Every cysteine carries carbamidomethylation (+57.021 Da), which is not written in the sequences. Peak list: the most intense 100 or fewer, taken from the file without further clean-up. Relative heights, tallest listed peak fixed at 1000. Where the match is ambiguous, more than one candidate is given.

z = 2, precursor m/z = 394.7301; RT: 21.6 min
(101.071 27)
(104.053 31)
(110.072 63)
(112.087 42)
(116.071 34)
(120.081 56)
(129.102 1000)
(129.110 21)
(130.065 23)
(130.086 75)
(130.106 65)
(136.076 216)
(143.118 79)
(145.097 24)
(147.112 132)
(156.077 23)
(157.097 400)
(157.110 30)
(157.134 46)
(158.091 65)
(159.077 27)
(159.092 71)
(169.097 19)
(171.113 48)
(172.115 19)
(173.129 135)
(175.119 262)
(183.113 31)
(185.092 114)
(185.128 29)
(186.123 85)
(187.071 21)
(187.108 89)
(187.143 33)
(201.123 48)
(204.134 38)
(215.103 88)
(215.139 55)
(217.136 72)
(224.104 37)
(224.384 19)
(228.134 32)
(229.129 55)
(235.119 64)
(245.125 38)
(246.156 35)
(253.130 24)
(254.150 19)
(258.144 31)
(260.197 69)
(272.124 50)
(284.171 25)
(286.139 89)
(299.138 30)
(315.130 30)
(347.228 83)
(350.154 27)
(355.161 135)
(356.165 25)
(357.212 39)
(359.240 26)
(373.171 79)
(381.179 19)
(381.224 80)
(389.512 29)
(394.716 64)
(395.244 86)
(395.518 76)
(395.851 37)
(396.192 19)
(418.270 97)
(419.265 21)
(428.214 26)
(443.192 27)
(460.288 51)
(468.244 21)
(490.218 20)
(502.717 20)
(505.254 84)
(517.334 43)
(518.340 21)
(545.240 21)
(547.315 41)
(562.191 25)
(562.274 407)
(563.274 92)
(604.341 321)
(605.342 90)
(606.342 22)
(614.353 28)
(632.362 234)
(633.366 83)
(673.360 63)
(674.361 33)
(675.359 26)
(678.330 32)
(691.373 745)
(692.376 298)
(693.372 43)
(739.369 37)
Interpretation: GVDVASIK
Estimated probability: 0.99
Molecular formula: C34H61N9O12
Precursor mass error: +2.1 ppm
Matched intensity: 31%
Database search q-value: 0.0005
Protein: Uncharacterized protein (CHLRE_17g700200v5, A0A2K3CNV7)
Protein's organism: Chlamydomonas reinhardtii
Residues whose order the peaks leave open: G1-V2
Assignments: a2 (129.102) | y1-NH3 (130.086) | y1 (147.112) | b2 (157.097) | y4-NH3^2+ (201.123) | internal VAS (258.144) | y2 (260.197) | b3 (272.124) | internal DVA (286.139) | y3 (347.228) | y7-H2O^2+ (357.212) | internal DVAS (373.171) | y4 (418.270) | y5 (517.334) | y5 13C (518.340) | y6-H2O (614.353) | y6 (632.362) | y6 13C (633.366)

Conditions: The sample was prepared from Chlamydomonas reinhardtii. Sample conditions: strain: 21gr (CC-1690, mt+); genotype: wild type; material: cilia. The proteins underwent trypsin digestion. Which instrument and fragmentation? Q Exactive HF and HCD.